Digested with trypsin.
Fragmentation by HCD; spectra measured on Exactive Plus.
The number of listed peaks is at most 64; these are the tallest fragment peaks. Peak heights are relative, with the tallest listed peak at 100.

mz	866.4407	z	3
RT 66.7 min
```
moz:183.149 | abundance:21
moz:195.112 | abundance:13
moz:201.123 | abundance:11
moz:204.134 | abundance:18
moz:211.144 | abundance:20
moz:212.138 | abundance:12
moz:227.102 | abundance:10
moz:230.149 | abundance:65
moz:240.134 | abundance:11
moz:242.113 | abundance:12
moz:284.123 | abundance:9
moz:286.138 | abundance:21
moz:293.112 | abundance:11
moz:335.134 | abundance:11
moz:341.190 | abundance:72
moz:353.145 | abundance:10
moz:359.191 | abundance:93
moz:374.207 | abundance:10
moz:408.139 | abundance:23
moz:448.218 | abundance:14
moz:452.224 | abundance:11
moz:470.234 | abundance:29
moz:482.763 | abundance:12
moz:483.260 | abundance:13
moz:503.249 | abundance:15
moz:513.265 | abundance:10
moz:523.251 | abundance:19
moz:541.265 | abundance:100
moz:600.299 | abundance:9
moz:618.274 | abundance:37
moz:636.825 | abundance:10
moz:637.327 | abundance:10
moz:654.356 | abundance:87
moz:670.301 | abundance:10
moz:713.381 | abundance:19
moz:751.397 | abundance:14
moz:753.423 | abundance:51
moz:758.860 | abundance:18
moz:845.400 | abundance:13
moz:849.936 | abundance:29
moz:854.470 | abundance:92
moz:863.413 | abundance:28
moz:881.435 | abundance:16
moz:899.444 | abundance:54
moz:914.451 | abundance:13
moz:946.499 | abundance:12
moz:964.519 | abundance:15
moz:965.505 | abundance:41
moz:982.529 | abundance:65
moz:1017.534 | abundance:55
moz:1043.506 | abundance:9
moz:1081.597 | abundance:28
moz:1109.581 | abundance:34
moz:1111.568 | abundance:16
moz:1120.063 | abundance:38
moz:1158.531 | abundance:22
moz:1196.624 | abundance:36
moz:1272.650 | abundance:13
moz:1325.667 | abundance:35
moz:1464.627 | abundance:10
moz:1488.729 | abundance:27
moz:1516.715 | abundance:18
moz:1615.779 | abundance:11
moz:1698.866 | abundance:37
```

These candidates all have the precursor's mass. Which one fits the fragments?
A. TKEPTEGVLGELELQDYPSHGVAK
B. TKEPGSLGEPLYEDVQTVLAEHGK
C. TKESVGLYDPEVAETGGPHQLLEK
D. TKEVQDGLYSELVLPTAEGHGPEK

Option: B; peptide: TKEPGSLGEPLYEDVQTVLAEHGK. Matched b and y ions stand at 3 for A, 27 for B, 3 for C and 3 for D.

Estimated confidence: 99%
Labelled peaks: {"359.19": "b3", "854.47": "y8", "654.36": "y6", "341.19": "y3", "230.15": "b2", "982.53": "y9", "899.44": "b9", "753.42": "y7", "965.51": "y9-NH3", "1120.06": "y21++", "618.27": "int(PLYED)", "1698.87": "y15", "1196.62": "y11", "1325.67": "y12", "1109.58": "b11", "470.23": "y4", "849.94": "y15++", "863.41": "b16-H2O++", "1081.60": "y10", "1488.73": "y13", "408.14": "int(YED)", "183.15": "int(PL-CO)", "211.14": "int(PL)", "713.38": "b7", "1516.72": "b14", "204.13": "y2", "758.86": "b14++", "881.44": "b9-H2O", "964.52": "y9-H2O", "503.25": "int(EPLY)", "914.45": "y16++", "1272.65": "b12", "483.26": "y9-NH3++", "212.14": "b2-H2O", "242.11": "int(PGS)", "482.76": "y9-H2O++", "1615.78": "b15", "293.11": "int(YE)", "201.12": "int(SL)", "452.22": "y4-H2O", "227.10": "int(EP)", "637.33": "y6-NH3", "513.27": "b5", "636.83": "b12++", "374.21": "int(PLY)", "600.30": "b6", "284.12": "int(EPG)"}